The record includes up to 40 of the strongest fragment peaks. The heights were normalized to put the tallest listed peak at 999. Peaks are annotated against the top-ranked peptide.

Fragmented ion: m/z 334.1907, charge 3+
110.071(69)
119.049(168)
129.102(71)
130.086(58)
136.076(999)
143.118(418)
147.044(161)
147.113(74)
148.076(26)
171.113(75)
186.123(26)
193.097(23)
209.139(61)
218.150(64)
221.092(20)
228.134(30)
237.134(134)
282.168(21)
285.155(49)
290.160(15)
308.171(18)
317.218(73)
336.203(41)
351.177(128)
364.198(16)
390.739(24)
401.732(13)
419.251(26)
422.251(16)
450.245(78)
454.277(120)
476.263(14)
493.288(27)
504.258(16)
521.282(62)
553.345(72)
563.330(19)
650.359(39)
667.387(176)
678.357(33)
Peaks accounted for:
| m/z | ion |
|---|---|
| 147.113 | y(1) |
| 218.150 | y(2) |
| 317.218 | y(3) |
| 454.277 | y(4) |
| 553.345 | y(5) |
| 667.387 | y(6) |
| 390.739 | y(7)++ |
| 419.251 | y(8)++ |
| 221.092 | b(2) |
| 129.102 | y(1)-H2O |
| 130.086 | y(1)-NH3 |
| 650.359 | y(6)-NH3 |
| 193.097 | a(2) |
| 143.118 | int. GL-CO |
| 171.113 | int. GL |
| 209.139 | int. VH-CO |
| 228.134 | int. LN |
| 237.134 | int. VH |
| 285.155 | int. GLN |
| 308.171 | int. HVA |
| 336.203 | int. VHV |
| 351.177 | int. NVH |
| 450.245 | int. NVHV |
| 110.071 | imm H |
| 136.076 | imm Y |
Candidate: YGLNVHVAK - 99%
Modifications: none
Monoisotopic mass: 999.5502 Da
Precursor mass error: +0.1 ppm
Bond coverage: 8 of 8
Measured neutral mass: 999.550 Da

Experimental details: Sample details: organism: microbial mat metagenome (Epsilon- and Gammaproteobacteria); material: filamentous microbial biofilm; setting: shallow-water marine gas vent, about 3 m depth; extract: total protein, Laemmli buffer and urea, in-gel trypsin digest; method: label-free nanoLC-MS/MS, C18, Q Exactive HF, data-dependent acquisition. Digestion: trypsin.